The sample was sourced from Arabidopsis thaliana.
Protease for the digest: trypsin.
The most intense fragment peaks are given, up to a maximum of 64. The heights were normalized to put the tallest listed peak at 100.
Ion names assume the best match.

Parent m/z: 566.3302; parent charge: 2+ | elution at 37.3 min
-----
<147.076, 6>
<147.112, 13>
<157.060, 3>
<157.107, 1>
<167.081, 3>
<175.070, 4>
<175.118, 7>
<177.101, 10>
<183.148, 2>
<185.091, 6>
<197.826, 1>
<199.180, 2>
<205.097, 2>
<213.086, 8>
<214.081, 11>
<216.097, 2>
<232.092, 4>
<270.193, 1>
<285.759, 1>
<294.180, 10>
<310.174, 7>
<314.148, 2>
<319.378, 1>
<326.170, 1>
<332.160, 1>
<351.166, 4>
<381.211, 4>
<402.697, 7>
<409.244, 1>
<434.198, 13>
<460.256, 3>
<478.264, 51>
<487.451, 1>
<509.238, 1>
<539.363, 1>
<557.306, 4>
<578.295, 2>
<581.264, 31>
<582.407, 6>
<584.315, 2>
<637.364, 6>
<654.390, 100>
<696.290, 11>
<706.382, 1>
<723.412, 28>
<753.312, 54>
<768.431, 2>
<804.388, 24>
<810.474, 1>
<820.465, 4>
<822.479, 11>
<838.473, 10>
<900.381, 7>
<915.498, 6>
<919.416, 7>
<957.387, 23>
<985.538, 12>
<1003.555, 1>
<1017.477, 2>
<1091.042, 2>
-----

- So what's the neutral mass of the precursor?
  By the relation M = (m/z − 1.00728) × 2, M is 1130.646 Da.

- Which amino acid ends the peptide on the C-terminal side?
  The residue is lysine (K).

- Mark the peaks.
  {"b(6)": 654.390, "y(4)": 478.264, "y(1)": 147.112, "b(9)": 985.538, "y(2)": 294.180, "b(8)": 838.473, "b(6)-NH3": 637.364, "y(3)": 381.211, "b(8)-H2O": 820.465, "y(4)-H2O": 460.256, "internal PSF-H2O": 314.148, "b(5)": 539.363, "internal PSF": 332.160, "internal LDP": 326.170, "a(8)": 810.474}

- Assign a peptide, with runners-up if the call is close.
  - RVVALDPSFK (prob. 0.99)

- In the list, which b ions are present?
  b5, b6, b8 and b9.

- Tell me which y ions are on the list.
  y1, y2, y3 and y4.